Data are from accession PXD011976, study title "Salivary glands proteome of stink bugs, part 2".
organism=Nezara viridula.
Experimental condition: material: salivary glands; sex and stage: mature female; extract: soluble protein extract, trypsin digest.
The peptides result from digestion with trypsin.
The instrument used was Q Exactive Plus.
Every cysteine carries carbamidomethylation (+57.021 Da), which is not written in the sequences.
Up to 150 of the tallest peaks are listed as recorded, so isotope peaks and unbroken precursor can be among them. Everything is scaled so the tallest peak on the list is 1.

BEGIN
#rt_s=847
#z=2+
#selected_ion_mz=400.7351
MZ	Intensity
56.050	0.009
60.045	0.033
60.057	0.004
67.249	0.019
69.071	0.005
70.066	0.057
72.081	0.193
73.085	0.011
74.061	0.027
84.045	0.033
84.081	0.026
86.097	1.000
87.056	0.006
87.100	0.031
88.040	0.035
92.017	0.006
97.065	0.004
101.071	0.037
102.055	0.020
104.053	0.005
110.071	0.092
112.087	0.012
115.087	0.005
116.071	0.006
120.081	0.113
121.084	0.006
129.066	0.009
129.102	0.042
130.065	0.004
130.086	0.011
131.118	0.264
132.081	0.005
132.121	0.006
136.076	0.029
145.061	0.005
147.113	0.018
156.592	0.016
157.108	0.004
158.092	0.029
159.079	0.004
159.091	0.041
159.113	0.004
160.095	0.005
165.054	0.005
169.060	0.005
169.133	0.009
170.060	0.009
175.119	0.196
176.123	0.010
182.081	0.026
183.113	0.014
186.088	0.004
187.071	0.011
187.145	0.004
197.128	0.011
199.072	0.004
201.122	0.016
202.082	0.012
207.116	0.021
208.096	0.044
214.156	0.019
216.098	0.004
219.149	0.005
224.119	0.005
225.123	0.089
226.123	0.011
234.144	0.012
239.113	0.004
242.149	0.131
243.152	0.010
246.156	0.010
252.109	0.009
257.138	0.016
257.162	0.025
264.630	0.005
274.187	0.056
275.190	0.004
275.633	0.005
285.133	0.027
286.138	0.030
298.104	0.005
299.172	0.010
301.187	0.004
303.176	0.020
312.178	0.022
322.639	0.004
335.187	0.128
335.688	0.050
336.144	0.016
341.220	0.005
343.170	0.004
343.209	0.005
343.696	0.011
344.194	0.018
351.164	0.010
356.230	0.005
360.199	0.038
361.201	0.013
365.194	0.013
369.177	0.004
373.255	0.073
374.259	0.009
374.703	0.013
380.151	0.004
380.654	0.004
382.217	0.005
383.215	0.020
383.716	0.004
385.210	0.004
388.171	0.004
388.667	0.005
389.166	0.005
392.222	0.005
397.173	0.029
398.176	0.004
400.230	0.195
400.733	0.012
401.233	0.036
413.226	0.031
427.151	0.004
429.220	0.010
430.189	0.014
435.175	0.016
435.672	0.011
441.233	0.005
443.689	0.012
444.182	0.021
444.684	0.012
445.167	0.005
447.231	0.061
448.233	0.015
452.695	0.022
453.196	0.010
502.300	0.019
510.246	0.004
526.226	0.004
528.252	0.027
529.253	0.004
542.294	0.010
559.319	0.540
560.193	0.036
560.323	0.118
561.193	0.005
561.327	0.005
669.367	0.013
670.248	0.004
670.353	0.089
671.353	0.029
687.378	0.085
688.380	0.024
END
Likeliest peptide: LQGEVVR
Estimated confidence: 0.99
Also possible: -
Mods: none
Calculated monoisotopic mass: 799.4552 Da
Share of listed intensity explained: 61%
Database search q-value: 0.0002
Protein's organism: Nezara viridula
Measured neutral mass: 799.456 Da
Assigned peaks:
86.097: L/I immonium
559.319: y(5)
175.119: y(1)
72.081: V immonium
242.149: b(2)
335.187: y(6)-H2O^2+
560.323: y(5) isotope
225.123: b(2)-NH3
670.353: y(6)-NH3
687.378: y(6)
373.255: y(3)
274.187: y(2)
335.688: y(6)-H2O^2+ isotope
101.071: Q immonium
84.045: E-H2O immonium
87.100: L/I immonium isotope
286.138: internal GEV
671.353: y(6)-NH3 isotope
158.092: y(1)-NH3
257.162: y(2)-NH3
688.380: y(6) isotope
102.055: E immonium
502.300: y(4)
214.156: a(2)
344.194: y(6)^2+
669.367: y(6)-H2O
400.733: prec^2+
112.087: R-NH3 immonium
187.071: internal GE
73.085: V immonium isotope
243.152: b(2) isotope
299.172: b(3)
542.294: y(5)-NH3
176.123: y(1) isotope
374.259: y(3) isotope
561.327: y(5) 2nd isotope
169.060: internal GE-H2O
392.222: prec-NH3^2+
356.230: y(3)-NH3
385.210: internal GEVV
157.108: y(1)-H2O
275.190: y(2) isotope
186.088: internal QG